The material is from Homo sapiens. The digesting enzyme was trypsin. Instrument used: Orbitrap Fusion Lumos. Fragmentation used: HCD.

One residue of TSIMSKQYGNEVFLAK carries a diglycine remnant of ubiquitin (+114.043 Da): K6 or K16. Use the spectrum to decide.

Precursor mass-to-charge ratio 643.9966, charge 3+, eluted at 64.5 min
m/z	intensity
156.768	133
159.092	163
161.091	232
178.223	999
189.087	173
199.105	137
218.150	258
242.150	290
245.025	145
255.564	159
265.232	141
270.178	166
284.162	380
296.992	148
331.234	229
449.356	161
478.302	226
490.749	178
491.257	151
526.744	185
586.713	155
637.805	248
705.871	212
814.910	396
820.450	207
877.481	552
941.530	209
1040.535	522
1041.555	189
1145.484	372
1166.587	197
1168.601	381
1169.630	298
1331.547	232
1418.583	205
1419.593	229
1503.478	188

The modification is located at K6, i.e. TSIMSK(+114.04)QYGNEVFLAK. Ion evidence (y8 at 877.481, y9 at 1040.535 and y10 at 1168.601) fits K6, not K16.

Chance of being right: 99%
Matched peaks:
161.091 a2
189.087 b2
218.150 y2
284.162 b3-H2O
331.234 y3
478.302 y4
705.871 y11++
814.910 y13++
820.450 y7
877.481 y8
1040.535 y9
1168.601 y10